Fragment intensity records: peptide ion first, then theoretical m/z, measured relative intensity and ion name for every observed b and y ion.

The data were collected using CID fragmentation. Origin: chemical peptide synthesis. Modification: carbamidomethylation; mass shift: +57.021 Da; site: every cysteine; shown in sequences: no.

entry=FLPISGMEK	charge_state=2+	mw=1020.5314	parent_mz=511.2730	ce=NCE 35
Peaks
381.197 <999> y7^2 | 761.386 <998> y7 | 261.160 <269> b2 |
551.249 <25> y5 | 464.217 <18> y4 | 664.333 <15> y6 |
558.329 <14> b5 | 471.297 <10> b4 | 437.739 <6> y8^2 |
875.433 <5> b8 | 358.213 <5> b3 | 615.350 <4> b6 |
407.196 <3> y3 | 276.128 <2> y5^2 | 276.155 <2> y2 |
874.470 <2> y8 | 746.391 <1> b7 | 332.670 <1> y6^2 |
147.113 <1> y1
//

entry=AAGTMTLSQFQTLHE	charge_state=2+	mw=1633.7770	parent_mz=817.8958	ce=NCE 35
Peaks
989.469 <999> y8 | 774.378 <410> y6 | 1203.600 <363> y10 |
499.251 <329> y4 | 1102.553 <311> y9 | 902.437 <216> y7 |
1136.541 <192> b11 | 627.310 <173> y5 | 744.369 <157> b14^2 |
646.323 <132> b7 | 285.119 <132> y2 | 1334.641 <118> y11 |
861.413 <104> b9 | 1008.482 <101> b10 | 746.859 <63> y13^2 |
1350.672 <59> b13 | 398.203 <44> y3 | 733.355 <42> b8 |
432.191 <37> b5 | 533.239 <34> b6 | 1237.588 <30> b12 |
782.377 <25> y14^2 | 301.151 <24> b4 | 718.348 <21> y12^2 |
602.304 <19> y10^2 | 667.824 <12> y11^2 | 1435.689 <5> y12 |
1492.710 <4> y13 | 495.238 <3> y8^2 | 451.722 <2> y7^2
//

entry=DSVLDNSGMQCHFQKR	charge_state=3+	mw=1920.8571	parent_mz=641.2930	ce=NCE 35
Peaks
810.872 <999> y13^2 | 754.330 <602> y12^2 | 860.406 <210> y14^2 |
696.817 <164> y11^2 | 415.219 <81> b4 | 596.279 <75> y9^2 |
438.219 <62> y6^2 | 302.135 <44> b3 | 567.768 <37> y8^2 |
731.321 <34> b7 | 746.303 <32> b13^2 | 530.246 <25> b5 |
578.341 <25> y4 | 874.380 <19> b15^2 | 875.430 <18> y6 |
1047.441 <18> b10 | 715.400 <17> y5 | 303.214 <11> y2 |
502.248 <10> y7^2 | 203.066 <10> b2 | 672.769 <8> b12^2 |
788.342 <8> b8 | 1134.530 <6> y8 | 431.272 <4> y3 |
1003.489 <3> y7 | 639.795 <3> y10^2 | 216.140 <1> y3^2 |
644.289 <1> b6
//

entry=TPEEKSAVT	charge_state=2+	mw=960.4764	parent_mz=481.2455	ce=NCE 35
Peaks
430.722 <999> y8^2 | 421.716 <629> b8^2 | 842.425 <603> b8 |
763.383 <254> y7 | 743.357 <149> b7 | 199.108 <131> b2 |
634.341 <130> y6 | 585.288 <78> b5 | 328.150 <76> b3 |
457.193 <74> b4 | 505.298 <67> y5 | 219.134 <64> y2 |
372.182 <62> b7^2 | 860.436 <44> y8 | 382.195 <43> y7^2 |
672.320 <31> b6 | 377.203 <17> y4 | 290.171 <5> y3 |
336.664 <1> b6^2
//

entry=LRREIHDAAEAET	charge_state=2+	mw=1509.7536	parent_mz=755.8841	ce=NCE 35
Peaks
460.757 <999> b7^2 | 596.315 <478> b10^2 | 696.355 <477> b12^2 |
920.506 <319> b7 | 631.834 <148> b11^2 | 531.794 <101> b9^2 |
426.294 <72> b3 | 591.262 <58> y6 | 805.479 <50> b6 |
496.275 <49> b8^2 | 843.348 <43> y8 | 403.243 <40> b6^2 |
668.420 <39> b5 | 699.342 <36> y12^2 | 956.432 <33> y9 |
1241.576 <23> y11 | 555.336 <20> b4 | 449.188 <17> y4 |
1085.475 <14> y10 | 621.291 <13> y11^2 | 543.241 <13> y10^2 |
320.145 <11> y3 | 270.192 <7> b2 | 520.225 <5> y5 |
991.543 <2> b8 | 1191.623 <2> b10 | 422.178 <2> y8^2 |
1062.580 <1> b9
//

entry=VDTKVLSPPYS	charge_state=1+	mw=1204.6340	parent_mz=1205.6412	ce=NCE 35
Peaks
463.219 <999> y4 | 743.430 <980> b7 | 991.546 <809> y9 |
1100.599 <444> b10 | 656.398 <267> b6 | 543.314 <122> b5 |
840.483 <96> b8 | 550.251 <82> y5 | 444.245 <38> b4 |
890.498 <26> y8 | 937.535 <24> b9 | 663.335 <18> y6 |
366.166 <16> y3 | 762.403 <16> y7 | 1106.573 <11> y10
//

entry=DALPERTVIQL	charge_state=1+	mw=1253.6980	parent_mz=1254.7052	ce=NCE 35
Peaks
1139.678 <999> y10 | 729.462 <103> y6 | 1123.611 <69> b10 |
955.557 <43> y8 | 1068.641 <29> y9 | 995.552 <21> b9 |
682.352 <17> b6 | 882.468 <9> b8 | 783.400 <8> b7 |
858.504 <2> y7 | 573.361 <1> y5 | 526.251 <1> b5 |
397.208 <1> b4 | 472.313 <1> y4 | 373.245 <1> y3
//

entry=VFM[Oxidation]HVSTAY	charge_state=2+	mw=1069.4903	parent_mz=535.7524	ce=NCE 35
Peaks
889.424 <999> b8 | 182.081 <430> y1 | 445.215 <390> b8^2 |
630.307 <204> b5 | 818.387 <194> b7 | 253.118 <183> y2 |
717.339 <168> b6 | 824.361 <144> y7 | 441.198 <110> y4 |
354.166 <67> y3 | 486.218 <45> y8^2 | 247.144 <41> b2 |
409.697 <28> b7^2 | 677.325 <27> y6 | 971.429 <23> y8 |
359.173 <15> b6^2 | 394.180 <8> b3 | 412.684 <4> y7^2 |
339.166 <1> y6^2 | 266.123 <1> b4^2 | 531.238 <1> b4 |
315.657 <1> b5^2
//

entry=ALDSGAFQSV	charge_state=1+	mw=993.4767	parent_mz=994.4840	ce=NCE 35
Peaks
790.373 <999> b8 | 877.405 <733> b9 | 662.314 <596> b7 |
515.246 <193> b6 | 810.363 <163> y8 | 695.336 <162> y7 |
480.245 <121> y4 | 608.304 <74> y6 | 444.209 <38> b5 |
551.282 <28> y5 | 333.177 <22> y3 | 387.187 <16> b4 |
923.447 <15> y9 | 300.155 <11> b3
//

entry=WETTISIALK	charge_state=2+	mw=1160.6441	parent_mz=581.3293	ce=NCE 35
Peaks
846.529 <999> y8 | 316.129 <346> b2 | 531.350 <204> y5 |
745.482 <145> y7 | 644.434 <101> y6 | 417.177 <81> b3 |
975.572 <65> y9 | 331.234 <61> y3 | 631.309 <54> b5 |
444.318 <46> y4 | 518.225 <46> b4 | 260.197 <34> y2 |
1015.546 <33> b9 | 488.290 <26> y9^2 | 718.341 <20> b6 |
373.245 <18> y7^2 | 902.462 <15> b8 | 831.425 <15> b7 |
266.179 <9> y5^2
//

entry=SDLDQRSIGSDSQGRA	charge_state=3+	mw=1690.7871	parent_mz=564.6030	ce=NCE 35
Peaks
777.349 <999> y8 | 688.829 <543> y13^2 | 745.371 <476> y14^2 |
458.230 <370> b8^2 | 631.286 <317> b12^2 | 631.316 <317> y12^2 |
518.268 <307> y5 | 431.177 <239> b4 | 431.236 <239> y4 |
915.453 <201> b8 | 633.295 <200> y6 | 802.369 <191> b7 |
587.770 <166> b11^2 | 720.327 <162> y7 | 303.178 <160> y3 |
389.178 <158> y8^2 | 486.741 <149> b9^2 | 695.316 <92> b13^2 |
530.257 <88> b10^2 | 401.688 <77> b7^2 | 316.150 <66> b3 |
715.337 <65> b6 | 203.066 <62> b2 | 445.720 <55> y9^2 |
972.474 <48> b9 | 360.667 <39> y7^2 | 259.638 <29> y5^2 |
317.151 <28> y6^2 | 489.236 <26> y10^2 | 358.172 <25> b6^2 |
890.433 <22> y9 | 723.826 <13> b14^2 | 1059.506 <12> b10 |
977.465 <11> y10 | 1174.533 <10> b11 | 246.156 <8> y2 |
216.122 <7> y4^2 | 567.286 <2> y11^2 | 1261.566 <1> b12 |
1261.624 <1> y12 | 559.236 <1> b5
//

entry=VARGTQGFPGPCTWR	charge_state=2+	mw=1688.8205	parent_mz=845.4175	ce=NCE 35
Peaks
873.404 <999> y7 | 817.432 <828> b8 | 1363.621 <324> y12 |
1077.493 <301> y9 | 971.506 <152> b10 | 1515.716 <142> b14 |
1020.472 <125> y8 | 760.365 <121> y13^2 | 670.363 <108> b7 |
776.351 <104> y6 | 613.342 <102> b6 | 719.329 <98> y5 |
795.883 <83> y14^2 | 327.214 <83> b3 | 1205.552 <73> y10 |
1329.637 <66> b13 | 361.198 <50> y2 | 1306.600 <46> y11 |
1228.589 <46> b12 | 758.362 <44> b14^2 | 462.246 <44> y3 |
914.484 <41> b9 | 485.283 <33> b5 | 384.235 <31> b4 |
622.277 <24> y4 | 1068.558 <21> b11 | 486.257 <20> b10^2 |
665.322 <18> b13^2 | 682.314 <15> y12^2 | 603.280 <14> y10^2 |
534.783 <13> b11^2 | 437.205 <9> y7^2 | 409.219 <5> b8^2 |
539.250 <4> y9^2
//